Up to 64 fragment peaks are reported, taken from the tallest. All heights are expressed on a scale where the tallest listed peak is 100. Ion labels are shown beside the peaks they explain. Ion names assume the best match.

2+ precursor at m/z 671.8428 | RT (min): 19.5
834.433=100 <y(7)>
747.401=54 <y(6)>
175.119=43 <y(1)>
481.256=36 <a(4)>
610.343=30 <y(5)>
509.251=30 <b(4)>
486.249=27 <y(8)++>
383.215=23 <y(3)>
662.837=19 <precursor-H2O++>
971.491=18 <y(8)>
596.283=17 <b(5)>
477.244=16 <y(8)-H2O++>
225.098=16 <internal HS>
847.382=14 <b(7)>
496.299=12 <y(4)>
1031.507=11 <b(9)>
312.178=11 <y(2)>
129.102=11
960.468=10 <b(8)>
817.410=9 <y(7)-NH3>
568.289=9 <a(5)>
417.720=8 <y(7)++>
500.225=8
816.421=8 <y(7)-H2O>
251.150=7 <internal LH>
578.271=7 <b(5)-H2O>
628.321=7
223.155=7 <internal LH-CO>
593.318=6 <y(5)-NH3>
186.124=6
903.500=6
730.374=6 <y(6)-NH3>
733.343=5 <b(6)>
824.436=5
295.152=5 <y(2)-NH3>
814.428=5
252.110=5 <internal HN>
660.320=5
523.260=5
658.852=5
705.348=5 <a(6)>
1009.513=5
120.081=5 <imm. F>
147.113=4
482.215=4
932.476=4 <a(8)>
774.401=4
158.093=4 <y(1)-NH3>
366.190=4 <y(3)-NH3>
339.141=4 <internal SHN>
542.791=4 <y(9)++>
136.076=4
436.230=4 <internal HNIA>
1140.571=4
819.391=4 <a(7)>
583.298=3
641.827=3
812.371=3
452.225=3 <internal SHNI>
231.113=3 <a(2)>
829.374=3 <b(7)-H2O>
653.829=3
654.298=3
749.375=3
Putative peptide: [-17.0265]-QFLHSHNIAHR
Match confidence: 99%
Close rivals: n/a
Modified residues: cyclisation to pyroglutamate on the N-terminus
Mass error: +1.5 ppm
Bonds covered: 9 of 10
Protein match: MAP kinase-activated protein kinase 3 (MAPKAPK3, Q16644)
Protein positions: 155-165
Species: Homo sapiens

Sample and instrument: Source species: Homo sapiens. Sample details: clinical group: histologically normal; time: adult; material: natural killer cells; extract: basic reversed-phase peptide fractionation; method: basic reversed-phase fractionation, LTQ Orbitrap Elite; fraction: 09. Note that fragmentation was by HCD.